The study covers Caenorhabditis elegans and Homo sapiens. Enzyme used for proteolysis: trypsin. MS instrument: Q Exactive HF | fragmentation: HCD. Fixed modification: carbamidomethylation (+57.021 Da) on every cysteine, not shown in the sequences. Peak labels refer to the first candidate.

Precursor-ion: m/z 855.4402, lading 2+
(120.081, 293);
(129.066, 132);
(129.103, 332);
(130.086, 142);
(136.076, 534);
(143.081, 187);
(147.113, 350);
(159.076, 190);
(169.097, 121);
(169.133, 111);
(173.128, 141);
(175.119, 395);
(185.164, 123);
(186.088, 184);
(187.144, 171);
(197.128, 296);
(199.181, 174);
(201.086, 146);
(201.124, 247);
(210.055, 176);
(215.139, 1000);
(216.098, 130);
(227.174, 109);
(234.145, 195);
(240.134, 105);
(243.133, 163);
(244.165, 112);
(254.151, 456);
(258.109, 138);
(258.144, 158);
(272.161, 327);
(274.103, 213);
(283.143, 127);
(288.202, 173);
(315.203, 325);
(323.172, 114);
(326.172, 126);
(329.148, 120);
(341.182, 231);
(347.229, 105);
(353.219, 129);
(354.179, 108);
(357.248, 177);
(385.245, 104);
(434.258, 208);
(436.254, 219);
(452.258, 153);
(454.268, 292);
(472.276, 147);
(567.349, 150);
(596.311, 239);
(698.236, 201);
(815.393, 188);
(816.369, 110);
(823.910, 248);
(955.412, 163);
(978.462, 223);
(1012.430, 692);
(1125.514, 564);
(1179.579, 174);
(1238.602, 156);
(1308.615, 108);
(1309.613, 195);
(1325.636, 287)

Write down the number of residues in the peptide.
17 residues long.

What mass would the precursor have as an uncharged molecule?
The expression (m/z − 1.00728) × 2 evaluates to 1708.866 Da.

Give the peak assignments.
147.11 -> y1; 315.20 -> y3; 452.26 -> y4; 596.31 -> y6; 955.41 -> y9; 1012.43 -> y10; 1125.51 -> y11; 1238.60 -> y12; 1325.64 -> y13; 215.14 -> b2; 272.16 -> b3; 385.25 -> b4; 472.28 -> b5; 129.10 -> y1-18; 130.09 -> y1-17; 201.12 -> y2-17; 1308.62 -> y13-17; 197.13 -> b2-18; 254.15 -> b3-18; 454.27 -> b5-18; 567.35 -> b6-18; 187.14 -> a2; 244.17 -> a3; 357.25 -> a4; 159.08 -> int TG; 169.10 -> int PA; 199.18 -> int II-28; 227.17 -> int II; 240.13 -> int GLS-18; 258.14 -> int GLS

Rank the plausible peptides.
#1 LTGLSIIGDEDGSHPAK (99%)

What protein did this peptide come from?
PITH domain-containing protein ZK353.9 (ZK353.9, Q95ZI6, Caenorhabditis elegans), residues 85 to 101.

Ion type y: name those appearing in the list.
y1, y3, y4, y6, y9, y10, y11, y12 and y13.

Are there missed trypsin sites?
Count: 0.